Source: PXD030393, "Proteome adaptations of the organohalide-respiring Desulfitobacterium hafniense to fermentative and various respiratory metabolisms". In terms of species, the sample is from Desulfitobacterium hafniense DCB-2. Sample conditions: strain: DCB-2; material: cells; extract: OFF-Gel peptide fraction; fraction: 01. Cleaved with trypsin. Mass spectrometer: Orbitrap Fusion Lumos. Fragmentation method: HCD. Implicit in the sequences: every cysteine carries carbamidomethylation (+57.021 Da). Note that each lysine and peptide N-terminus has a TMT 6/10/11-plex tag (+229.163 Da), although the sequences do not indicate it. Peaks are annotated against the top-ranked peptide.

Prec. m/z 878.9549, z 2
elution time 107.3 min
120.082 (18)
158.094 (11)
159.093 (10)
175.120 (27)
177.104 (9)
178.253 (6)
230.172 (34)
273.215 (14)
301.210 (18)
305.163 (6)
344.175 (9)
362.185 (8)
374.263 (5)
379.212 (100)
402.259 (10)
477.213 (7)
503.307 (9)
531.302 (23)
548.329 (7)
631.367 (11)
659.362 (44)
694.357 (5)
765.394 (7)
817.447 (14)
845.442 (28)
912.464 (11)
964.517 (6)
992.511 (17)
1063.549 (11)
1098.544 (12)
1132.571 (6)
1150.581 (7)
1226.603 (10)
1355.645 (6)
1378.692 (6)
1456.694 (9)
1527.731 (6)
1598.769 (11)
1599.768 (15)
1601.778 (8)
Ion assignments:
| m/z | ion |
|---|---|
| 175.120 | y1+ +R |
| 379.212 | y3+ +GF |
| 694.357 | y6+ +SID |
| 765.394 | y7+ +A |
| 912.464 | y8+ +F |
| 1098.544 | y9+ +W |
| 1226.603 | y10+ +Q |
| 1355.645 | y11+ +E |
| 1456.694 | y12+ +T |
| 301.210 | b1+ +A |
| 402.259 | b2+ +T |
| 531.302 | b3+ +E |
| 659.362 | b4+ +Q |
| 845.442 | b5+ +W |
| 992.511 | b6+ +F |
| 1063.549 | b7+ +A |
| 1150.581 | b8+ +S |
| 1378.692 | b10+ +ID |
| 158.094 | y1-NH3+ |
| 305.163 | y2-NH3+ |
| 362.185 | y3-NH3+ |
| 477.213 | y4-NH3+ |
| 1132.571 | b8-H2O+ |
| 273.215 | a1+ |
| 374.263 | a2+ |
| 503.307 | a3+ |
| 631.367 | a4+ |
| 817.447 | a5+ |
| 964.517 | a6+ |
| 120.082 | immonium F |
| 159.093 | immonium W |
| 230.172 | cleaved tag |
Candidate: ATEQWFASIDGFR
Certainty: secure
Close rivals: none
Modified residues: only the fixed ones; Explained intensity: 88%; Cleavages seen: 10 of 12; From protein: Isoleucine--tRNA ligase (ileS, B8FT35); Protein's organism: Desulfitobacterium hafniense; Neutral mass: 1755.895 Da